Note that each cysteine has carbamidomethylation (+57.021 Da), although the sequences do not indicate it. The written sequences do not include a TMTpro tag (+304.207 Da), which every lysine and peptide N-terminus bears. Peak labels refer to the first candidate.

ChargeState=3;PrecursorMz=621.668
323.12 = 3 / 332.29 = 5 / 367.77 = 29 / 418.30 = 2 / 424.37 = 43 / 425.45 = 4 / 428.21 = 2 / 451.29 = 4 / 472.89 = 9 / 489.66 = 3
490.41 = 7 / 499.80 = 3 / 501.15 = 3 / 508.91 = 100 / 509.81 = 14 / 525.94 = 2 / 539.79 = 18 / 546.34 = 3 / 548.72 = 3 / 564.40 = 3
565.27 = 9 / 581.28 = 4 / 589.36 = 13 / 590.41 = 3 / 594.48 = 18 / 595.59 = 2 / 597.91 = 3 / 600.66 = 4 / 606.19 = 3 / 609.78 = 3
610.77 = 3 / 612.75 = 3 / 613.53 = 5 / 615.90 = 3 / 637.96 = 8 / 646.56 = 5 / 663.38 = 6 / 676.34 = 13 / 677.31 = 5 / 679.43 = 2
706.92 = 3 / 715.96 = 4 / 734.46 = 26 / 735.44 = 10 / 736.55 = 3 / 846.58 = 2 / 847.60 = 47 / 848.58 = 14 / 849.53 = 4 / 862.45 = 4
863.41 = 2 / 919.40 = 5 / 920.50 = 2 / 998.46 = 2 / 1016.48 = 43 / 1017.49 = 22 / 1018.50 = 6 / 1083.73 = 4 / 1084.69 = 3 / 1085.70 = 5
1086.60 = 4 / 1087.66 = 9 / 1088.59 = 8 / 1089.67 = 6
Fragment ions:
367.77,b5 2+
424.37,b6 2+
472.89,b7 2+
508.91,y9 2+
546.34,b3-H2O
564.40,b3
565.27,y10 2+
589.36,y5
590.41,y5 isotope
594.48,b9 2+
637.96,b10 2+
663.38,b4
676.34,y6
677.31,y6 isotope
734.46,b5
735.44,b5 isotope
847.60,b6
848.58,b6 isotope
862.45,y7
863.41,y7 isotope
919.40,y8
920.50,y8 isotope
1016.48,y9
1017.49,y9 isotope
Candidates:
1. ATSVALPGWSPSETR: almost certain, 99%
Modified residues: only the fixed ones
Calculated mass: 1861.9859 Da
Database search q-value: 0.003
Protein match: Serine/threonine-protein kinase N2 (PKN2, Q16513)
Protein's organism: Homo sapiens
Precursor neutral mass: 1861.982 Da
Stretches of unproven order: A1-S3, P11-R15

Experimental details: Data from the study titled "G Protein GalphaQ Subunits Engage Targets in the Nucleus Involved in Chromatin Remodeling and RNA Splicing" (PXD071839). Sample source (organism): Homo sapiens. The digest was prepared with trypsin. Peptides were fragmented with CID and the spectra were recorded on Orbitrap Fusion. Fragments were measured at unit resolution, so match them within 0.5 m/z.